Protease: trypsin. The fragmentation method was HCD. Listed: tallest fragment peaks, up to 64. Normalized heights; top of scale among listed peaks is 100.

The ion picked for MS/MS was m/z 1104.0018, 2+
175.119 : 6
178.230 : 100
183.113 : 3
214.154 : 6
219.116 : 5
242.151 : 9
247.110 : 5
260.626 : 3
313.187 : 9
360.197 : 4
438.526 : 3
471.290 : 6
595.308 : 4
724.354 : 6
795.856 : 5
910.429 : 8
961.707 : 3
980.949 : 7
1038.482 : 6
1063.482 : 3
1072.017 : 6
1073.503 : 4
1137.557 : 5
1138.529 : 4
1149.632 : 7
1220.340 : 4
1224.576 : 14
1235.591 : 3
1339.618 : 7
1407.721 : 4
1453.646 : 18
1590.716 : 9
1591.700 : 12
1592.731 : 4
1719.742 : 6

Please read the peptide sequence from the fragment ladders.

From precursor m/z 1104.0018 and charge 2+, the neutral mass comes to 2205.989 Da.

From a start of water plus a proton (19.018), the y ions read from the C-terminal end:
y1 175.119: +156.101 = R
y? 595.308: +420.189 = an unassigned stretch
y? 724.354: +129.046 = E
y? 910.429: +186.075 = W
y? 1038.482: +128.053 = Q
y? 1137.557: +99.075 = V
y? 1224.576: +87.019 = S
y? 1339.618: +115.042 = D
y? 1453.646: +114.028 = N
y? 1590.716: +137.070 = H
y? 1719.742: +129.026 = E
Last y ion to MH+: 487.25 = an unassigned stretch

In the b series, reading runs from the N-terminus and begins at a proton (1.007):
b2 247.110: +246.103 = a mass that would fit M(+15.99) + V
b3 360.197: +113.087 = L/I

Joining the ladders at b 360.197 and y 1719.742: 128.06 = Q

Sequence with mass gaps: {246.103}LQEHNDSVQWE{420.189}R. I and L are not distinguished.

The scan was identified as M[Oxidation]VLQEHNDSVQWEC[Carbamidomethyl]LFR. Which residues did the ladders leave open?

246.103 Da is M[Oxidation]V, whose residues add up to 246.104.
420.189 Da is C[Carbamidomethyl]LF, whose residues add up to 420.183.
The peptide's calculated mass is 2205.994 Da.

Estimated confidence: 99%
Marked peaks: 175.119 y1, 595.308 y4, 724.354 y5, 910.429 y6, 1038.482 y7, 1137.557 y8, 1224.576 y9, 1339.618 y10, 1453.646 y11, 1590.716 y12, 795.856 y12(2+), 1719.742 y13, 980.949 y15(2+), 247.110 b2, 360.197 b3, 183.113 b2-CH4SO, 219.116 a2